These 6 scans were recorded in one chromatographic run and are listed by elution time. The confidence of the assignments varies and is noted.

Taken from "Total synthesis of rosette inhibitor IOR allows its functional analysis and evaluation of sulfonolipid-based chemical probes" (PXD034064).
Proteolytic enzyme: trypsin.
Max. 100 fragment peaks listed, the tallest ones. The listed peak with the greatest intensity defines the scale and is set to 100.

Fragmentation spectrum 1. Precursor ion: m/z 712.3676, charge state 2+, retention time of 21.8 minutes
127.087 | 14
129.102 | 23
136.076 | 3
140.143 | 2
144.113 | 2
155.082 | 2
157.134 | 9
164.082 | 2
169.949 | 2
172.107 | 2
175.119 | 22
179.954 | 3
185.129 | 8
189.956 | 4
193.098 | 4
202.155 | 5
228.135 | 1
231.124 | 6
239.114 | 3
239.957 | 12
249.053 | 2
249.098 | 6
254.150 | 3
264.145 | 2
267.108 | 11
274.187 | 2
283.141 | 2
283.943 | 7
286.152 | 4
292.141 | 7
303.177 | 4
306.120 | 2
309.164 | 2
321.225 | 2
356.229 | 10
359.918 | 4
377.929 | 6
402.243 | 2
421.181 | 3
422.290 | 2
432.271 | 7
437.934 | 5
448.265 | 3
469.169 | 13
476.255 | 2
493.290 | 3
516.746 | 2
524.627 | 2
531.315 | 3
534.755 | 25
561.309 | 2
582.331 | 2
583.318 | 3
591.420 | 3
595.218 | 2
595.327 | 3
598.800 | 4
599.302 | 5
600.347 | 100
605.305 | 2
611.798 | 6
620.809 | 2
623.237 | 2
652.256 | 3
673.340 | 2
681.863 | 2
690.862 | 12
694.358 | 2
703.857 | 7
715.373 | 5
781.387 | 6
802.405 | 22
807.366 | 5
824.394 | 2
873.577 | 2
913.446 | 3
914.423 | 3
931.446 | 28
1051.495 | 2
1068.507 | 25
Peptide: ALK(carb)HESDPTVQR
Certainty: moderate
Other contenders: (carb)-ALKHESDPTVQR [very weak]
Annotated peaks (best match): y1 175.119, y2 303.177, y3 402.243, y5 600.347, y6 715.373, y7 802.405, y8 931.446, y9 1068.507, y9^2+ 534.755, b2 185.129, b3 356.229, b4 493.290, b7 824.394, y2-NH3 286.152, y5-H2O 582.331, y5-NH3 583.318, y8-NH3 914.423, y10-NH3^2+ 611.798, b5-NH3 605.305, b7-NH3 807.366, a2 157.134, parent-NH3^2+ 703.857, internal VQ 228.135, internal HE-CO 239.114, internal HE-H2O 249.098, internal HE 267.108, internal HESD 469.169

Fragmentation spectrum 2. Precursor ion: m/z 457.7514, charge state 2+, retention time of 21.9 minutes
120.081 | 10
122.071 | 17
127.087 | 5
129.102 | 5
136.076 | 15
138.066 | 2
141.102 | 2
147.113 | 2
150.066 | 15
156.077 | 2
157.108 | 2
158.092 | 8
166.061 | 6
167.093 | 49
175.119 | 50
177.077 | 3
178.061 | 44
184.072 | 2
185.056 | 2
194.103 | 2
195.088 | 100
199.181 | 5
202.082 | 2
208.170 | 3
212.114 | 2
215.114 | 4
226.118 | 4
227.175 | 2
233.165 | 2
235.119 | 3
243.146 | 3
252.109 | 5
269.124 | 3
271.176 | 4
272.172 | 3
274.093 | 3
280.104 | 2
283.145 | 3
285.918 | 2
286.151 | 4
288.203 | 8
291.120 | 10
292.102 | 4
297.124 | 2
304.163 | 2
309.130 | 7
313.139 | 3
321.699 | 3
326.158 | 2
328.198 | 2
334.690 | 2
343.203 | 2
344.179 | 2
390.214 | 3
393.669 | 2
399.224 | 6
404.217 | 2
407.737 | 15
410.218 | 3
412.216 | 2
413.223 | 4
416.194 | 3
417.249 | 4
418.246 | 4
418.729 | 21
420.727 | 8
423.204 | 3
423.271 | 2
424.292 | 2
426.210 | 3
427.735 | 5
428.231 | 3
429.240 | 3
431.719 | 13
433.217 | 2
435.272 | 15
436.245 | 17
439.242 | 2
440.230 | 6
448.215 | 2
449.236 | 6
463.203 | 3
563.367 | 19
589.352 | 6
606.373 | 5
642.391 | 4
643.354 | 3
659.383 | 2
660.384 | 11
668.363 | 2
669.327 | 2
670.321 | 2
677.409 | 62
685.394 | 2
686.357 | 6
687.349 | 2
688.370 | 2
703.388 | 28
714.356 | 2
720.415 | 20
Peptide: GHNK(carb)FIR
Certainty: strong
Other contenders: none close
Modifications: carbamylation on K4
Calculated mass: 913.4882 Da
Precursor error: +0.0 ppm
Bond coverage: 6 of 6
Order taken from the database: none
Annotated peaks: y1 175.119, y2 288.203, y3 435.272, y4 606.373, y5 720.415, y6^2+ 429.240, b2 195.088, b3 309.130, y1-H2O 157.108, y1-NH3 158.092, y2-NH3 271.176, y3-NH3 418.246, y5-NH3 703.388, y6-NH3^2+ 420.727, b2-H2O 177.077, b3-H2O 291.120, b3-NH3 292.102, b4-NH3 463.203, a2 167.093, parent-NH3^2+ 449.236, internal HN 252.109, internal NK(carb) 286.151, internal NK(carb)F 433.217, Imm-F 120.081

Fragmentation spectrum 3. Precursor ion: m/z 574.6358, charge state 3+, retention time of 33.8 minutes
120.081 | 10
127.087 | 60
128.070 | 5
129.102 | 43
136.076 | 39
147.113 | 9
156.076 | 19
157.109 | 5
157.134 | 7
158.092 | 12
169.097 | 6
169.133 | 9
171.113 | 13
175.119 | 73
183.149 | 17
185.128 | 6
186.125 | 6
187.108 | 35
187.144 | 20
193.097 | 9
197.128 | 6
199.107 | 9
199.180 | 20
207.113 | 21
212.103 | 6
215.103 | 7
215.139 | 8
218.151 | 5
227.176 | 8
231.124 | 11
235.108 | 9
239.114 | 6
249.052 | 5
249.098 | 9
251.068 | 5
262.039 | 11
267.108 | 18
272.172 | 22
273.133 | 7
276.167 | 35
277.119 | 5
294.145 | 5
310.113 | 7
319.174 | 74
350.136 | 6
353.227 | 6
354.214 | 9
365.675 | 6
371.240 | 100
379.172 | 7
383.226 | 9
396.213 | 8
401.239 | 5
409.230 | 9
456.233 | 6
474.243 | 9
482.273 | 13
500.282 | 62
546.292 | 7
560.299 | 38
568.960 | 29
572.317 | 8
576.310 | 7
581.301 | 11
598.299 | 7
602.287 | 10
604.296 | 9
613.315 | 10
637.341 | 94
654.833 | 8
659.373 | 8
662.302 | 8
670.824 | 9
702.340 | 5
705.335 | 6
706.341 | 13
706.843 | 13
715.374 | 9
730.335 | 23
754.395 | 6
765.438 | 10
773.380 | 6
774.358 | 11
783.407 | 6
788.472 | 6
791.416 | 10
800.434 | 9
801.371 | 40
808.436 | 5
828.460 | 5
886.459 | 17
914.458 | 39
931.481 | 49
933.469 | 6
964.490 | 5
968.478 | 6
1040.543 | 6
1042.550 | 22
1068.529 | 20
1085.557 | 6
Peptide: DVTREEALK(carb)HEPVR
Certainty: strong
Other contenders: none close
Modifications: carbamylation on K9
Calculated mass: 1720.8856 Da
Precursor error: -0.0 ppm
Bond coverage: 8 of 13
Order taken from the database: D1-V2, T3-E6, P12-V13
Annotated peaks: y1 175.119, y3 371.240, y3^2+ 186.125, y4 500.282, y5 637.341, y5^2+ 319.174, y6 808.436, y12^2+ 754.395, b2 215.103, b6 730.335, b6^2+ 365.675, b7 801.371, b8 914.458, b9 1085.557, y1-H2O 157.109, y1-NH3 158.092, y3-H2O 353.227, y3-NH3 354.214, y4-H2O 482.273, y6-NH3 791.416, y6-NH3^2+ 396.213, b9-NH3 1068.529, a2 187.108, a6 702.340, a7 773.380, a8 886.459, parent-NH3^3+ 568.960, internal AL-CO 157.134, internal PV-CO 169.133, internal AL 185.128, internal PV 197.128, internal HE-CO 239.114, internal HE-H2O 249.098, internal HE 267.108

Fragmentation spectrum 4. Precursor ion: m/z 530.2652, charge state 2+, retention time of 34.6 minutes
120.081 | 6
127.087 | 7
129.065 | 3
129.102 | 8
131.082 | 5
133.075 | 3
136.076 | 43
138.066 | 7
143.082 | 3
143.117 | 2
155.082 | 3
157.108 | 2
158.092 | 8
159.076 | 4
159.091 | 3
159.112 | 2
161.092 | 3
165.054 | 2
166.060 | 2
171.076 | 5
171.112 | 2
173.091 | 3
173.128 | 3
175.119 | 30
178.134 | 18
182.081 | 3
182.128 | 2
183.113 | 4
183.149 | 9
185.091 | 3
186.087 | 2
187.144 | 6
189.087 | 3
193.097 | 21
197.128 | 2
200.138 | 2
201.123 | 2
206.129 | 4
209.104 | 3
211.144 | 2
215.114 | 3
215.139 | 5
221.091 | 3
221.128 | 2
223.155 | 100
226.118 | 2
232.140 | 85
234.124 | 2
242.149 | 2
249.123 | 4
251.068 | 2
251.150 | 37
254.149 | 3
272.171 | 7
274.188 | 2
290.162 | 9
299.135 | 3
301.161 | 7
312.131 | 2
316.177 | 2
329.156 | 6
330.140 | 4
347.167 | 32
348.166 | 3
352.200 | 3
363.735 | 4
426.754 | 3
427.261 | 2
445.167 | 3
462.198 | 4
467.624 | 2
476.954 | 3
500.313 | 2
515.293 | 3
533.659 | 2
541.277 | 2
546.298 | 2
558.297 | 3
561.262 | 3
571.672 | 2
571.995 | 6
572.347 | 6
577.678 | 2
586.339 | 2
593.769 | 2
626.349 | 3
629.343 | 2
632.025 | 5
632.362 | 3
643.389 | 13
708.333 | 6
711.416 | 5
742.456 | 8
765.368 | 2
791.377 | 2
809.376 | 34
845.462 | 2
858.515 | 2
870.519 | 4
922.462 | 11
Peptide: HITFVDN(deam)GR
Certainty: very strong
Other contenders: none close
Modifications: deamidation on N7
Calculated mass: 1058.5145 Da
Precursor error: +1.3 ppm
Bond coverage: 8 of 8
Order taken from the database: none
Annotated peaks: y1 175.119, y2 232.140, y3 347.167, y4 462.198, y5 561.262, y6 708.333, y7 809.376, y8 922.462, b2 251.150, b3 352.200, y1-H2O 157.108, y1-NH3 158.092, y2-NH3 215.114, y3-H2O 329.156, y3-NH3 330.140, y4-NH3 445.167, a2 223.155, internal IT-CO 187.144, internal IT-H2O 197.128, internal IT 215.139, internal TF-CO 221.128, internal TF 249.123, Imm-F 120.081

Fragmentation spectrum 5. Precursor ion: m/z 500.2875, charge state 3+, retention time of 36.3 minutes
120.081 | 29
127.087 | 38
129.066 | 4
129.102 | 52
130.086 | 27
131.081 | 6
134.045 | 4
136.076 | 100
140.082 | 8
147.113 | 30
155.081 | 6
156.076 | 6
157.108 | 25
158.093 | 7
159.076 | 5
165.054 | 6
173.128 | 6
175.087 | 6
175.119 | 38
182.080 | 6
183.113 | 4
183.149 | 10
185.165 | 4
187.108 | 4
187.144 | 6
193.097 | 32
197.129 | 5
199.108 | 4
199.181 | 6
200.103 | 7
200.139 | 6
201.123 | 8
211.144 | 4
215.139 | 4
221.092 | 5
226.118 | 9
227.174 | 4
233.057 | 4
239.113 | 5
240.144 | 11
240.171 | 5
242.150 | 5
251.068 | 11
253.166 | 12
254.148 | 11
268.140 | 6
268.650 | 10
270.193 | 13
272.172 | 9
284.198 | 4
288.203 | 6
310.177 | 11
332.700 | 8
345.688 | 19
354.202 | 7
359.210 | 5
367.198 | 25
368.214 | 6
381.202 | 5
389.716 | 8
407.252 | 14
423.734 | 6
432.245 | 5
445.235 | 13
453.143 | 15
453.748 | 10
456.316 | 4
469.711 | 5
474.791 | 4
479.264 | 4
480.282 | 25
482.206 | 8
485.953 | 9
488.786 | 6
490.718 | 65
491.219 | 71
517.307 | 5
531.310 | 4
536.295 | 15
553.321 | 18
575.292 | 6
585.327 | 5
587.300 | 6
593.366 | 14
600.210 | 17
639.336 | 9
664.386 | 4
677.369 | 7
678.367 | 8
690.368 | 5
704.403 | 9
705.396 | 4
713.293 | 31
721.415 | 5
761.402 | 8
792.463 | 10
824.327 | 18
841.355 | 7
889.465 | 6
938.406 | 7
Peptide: LRHEK(carb)AQLLGYK
Certainty: strong
Other contenders: none close
Modifications: carbamylation on K5
Calculated mass: 1497.8416 Da
Precursor error: -0.6 ppm
Bond coverage: 10 of 11
Order taken from the database: L1-R2
Annotated peaks: y1 147.113, y2 310.177, y3 367.198, y4 480.282, y5 593.366, y7 792.463, b2 270.193, b3 407.252, b4 536.295, b4^2+ 268.650, b5^2+ 354.202, b6^2+ 389.716, b7^2+ 453.748, y1-H2O 129.102, y1-NH3 130.086, y6-NH3 704.403, b2-NH3 253.166, b2-NH3^2+ 127.087, b5-NH3 690.368, b5-NH3^2+ 345.688, b6-NH3 761.402, b6-NH3^2+ 381.202, b7-NH3 889.465, b7-NH3^2+ 445.235, internal LLG 284.198, Imm-Y 136.076

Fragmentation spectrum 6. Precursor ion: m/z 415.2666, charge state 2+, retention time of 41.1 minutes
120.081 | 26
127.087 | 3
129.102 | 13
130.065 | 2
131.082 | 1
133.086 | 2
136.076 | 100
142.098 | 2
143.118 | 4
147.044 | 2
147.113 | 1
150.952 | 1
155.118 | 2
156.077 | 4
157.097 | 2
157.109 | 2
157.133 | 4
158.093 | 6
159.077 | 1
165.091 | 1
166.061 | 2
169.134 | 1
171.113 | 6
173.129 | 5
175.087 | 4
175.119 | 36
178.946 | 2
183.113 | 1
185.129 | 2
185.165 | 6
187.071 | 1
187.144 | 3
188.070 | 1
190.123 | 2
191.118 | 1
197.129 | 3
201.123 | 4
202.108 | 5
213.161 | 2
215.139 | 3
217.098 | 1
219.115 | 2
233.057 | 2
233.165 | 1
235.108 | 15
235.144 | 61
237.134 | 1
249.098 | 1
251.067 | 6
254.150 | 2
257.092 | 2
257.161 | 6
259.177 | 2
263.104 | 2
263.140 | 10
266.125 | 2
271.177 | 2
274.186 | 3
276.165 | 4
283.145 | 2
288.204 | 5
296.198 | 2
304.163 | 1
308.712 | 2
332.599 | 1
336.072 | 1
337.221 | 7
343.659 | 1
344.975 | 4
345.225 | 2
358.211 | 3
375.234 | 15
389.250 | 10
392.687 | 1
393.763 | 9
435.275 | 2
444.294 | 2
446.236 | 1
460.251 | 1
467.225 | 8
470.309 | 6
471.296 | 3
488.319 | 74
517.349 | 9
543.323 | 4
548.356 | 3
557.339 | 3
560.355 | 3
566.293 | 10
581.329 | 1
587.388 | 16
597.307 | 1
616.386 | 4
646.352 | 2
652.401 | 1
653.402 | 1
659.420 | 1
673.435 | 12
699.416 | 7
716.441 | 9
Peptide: IGVK(carb)LTR
Certainty: weak
Other contenders: none close
Annotated peaks: y1 175.119, y2 276.165, y3 389.250, y4 560.355, y5 659.420, y6 716.441, b2 171.113, y1-H2O 157.109, y1-NH3 158.093, y4-NH3 543.323, y6-NH3 699.416, a2 143.118